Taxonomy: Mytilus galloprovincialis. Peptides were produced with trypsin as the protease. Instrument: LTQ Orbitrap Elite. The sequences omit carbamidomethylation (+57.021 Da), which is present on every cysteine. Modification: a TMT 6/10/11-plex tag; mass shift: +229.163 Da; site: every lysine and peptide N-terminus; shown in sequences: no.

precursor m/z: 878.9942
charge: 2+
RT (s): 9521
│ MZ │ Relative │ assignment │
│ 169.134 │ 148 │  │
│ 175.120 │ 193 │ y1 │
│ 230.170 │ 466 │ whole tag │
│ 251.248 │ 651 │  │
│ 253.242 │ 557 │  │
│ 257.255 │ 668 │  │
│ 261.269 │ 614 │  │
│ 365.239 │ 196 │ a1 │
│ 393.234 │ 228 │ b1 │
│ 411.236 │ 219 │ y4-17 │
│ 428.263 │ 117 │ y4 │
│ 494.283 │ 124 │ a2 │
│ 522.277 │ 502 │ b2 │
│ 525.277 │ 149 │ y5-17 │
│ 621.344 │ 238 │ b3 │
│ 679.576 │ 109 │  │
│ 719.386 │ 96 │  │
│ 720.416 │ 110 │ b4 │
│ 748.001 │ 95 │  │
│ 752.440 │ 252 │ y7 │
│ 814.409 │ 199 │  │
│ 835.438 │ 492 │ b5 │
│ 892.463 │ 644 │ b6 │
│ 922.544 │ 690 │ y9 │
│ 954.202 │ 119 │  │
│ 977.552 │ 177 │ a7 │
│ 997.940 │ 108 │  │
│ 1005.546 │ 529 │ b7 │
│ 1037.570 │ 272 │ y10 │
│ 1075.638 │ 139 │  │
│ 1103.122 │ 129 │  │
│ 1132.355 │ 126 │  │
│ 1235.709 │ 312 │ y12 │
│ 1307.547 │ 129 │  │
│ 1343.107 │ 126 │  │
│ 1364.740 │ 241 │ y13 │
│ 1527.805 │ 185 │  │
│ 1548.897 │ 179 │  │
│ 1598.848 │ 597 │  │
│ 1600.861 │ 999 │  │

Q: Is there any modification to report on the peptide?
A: The answer is no.

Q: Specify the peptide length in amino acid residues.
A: Length: 14 residues.

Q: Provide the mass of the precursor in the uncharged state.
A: 1755.974 Da, found by subtracting 1.00728 from the m/z and multiplying the difference by 2.

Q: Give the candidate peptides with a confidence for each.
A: YEVVDGLPLNPVGR (99%)

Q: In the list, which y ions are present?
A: y1, y4, y7, y9, y10, y12 and y13.

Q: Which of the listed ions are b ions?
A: b1, b2, b3, b4, b5, b6 and b7.

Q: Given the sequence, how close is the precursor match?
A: By calculation the m/z is 878.9934, which means an error of +0.9 ppm.